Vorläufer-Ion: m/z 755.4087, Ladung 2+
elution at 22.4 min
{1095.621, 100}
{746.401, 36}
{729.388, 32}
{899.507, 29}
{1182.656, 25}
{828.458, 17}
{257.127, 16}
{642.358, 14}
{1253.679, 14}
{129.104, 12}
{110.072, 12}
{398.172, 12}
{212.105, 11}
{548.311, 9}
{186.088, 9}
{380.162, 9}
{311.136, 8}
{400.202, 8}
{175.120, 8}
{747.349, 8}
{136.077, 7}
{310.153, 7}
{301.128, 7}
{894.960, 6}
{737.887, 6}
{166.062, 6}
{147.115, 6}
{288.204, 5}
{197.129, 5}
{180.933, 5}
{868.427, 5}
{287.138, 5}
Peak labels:
y1 +R 175.120
y2 +L 288.204
y6 642.358
y7 +S 729.388
y8 +V 828.458
y9 +A 899.507
y11 +PV 1095.621
y11++ 548.311
y12 +S 1182.656
y13 +A 1253.679
b2 +QG 186.088
b3 +A 257.127
b4-H2O 310.153
b4-NH3 311.136
b5-NH3 398.172
prec-H2O++ 746.401
PV internal 197.129
GAAS internal 287.138
Candidates, best first:
  QGAASPVAVSPAGELR - 99%
PTMs: none | Molecular formula: C64H108N20O22 | Monoisotopic mass: 1508.7947 Da | Error: +5.4 ppm | Bonds covered: 10 of 15 | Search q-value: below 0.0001 | From protein: Uncharacterized protein (C3Y92_13425, A0A4P6HS49) | Residues the ladder does not order: Q1-G2, P6-V7, P11-E14

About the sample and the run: Sample details: material: cells; genotype: wild type; treatment: electron donor: methanol; dose: 20 mM; medium: sulfate basal medium with cobalt and vitamin B12; time: mid-exponential phase. Proteins were digested with trypsin. For these measurements the instrument was Orbitrap Exploris 480 and fragmentation was done by HCD.